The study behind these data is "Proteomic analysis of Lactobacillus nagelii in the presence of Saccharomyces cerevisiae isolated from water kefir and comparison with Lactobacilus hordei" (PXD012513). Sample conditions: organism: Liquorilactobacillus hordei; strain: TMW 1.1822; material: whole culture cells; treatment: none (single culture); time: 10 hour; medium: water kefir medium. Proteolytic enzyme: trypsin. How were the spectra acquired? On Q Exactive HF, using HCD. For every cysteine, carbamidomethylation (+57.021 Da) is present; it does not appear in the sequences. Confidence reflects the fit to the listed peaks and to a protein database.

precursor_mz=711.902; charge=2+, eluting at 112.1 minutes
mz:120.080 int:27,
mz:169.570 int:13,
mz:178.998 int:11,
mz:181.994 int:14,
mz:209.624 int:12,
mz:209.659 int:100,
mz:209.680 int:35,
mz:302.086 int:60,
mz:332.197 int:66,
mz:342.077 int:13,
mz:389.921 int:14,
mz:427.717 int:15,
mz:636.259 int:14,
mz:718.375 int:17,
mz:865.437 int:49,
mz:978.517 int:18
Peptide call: ALFIIFGGTGDLAK
Confidence: fairly high
Mods: none; Calculated mass: 1421.7919 Da; Intensity explained: 37%; Bonds covered: 4 of 13; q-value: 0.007; Neutral mass: 1421.789 Da; Residues the ladder does not order: A1-F3, G7-K14
Peaks accounted for: 120.080 -> imm F, 332.197 -> b3, 718.375 -> y8, 865.437 -> y9, 978.517 -> y10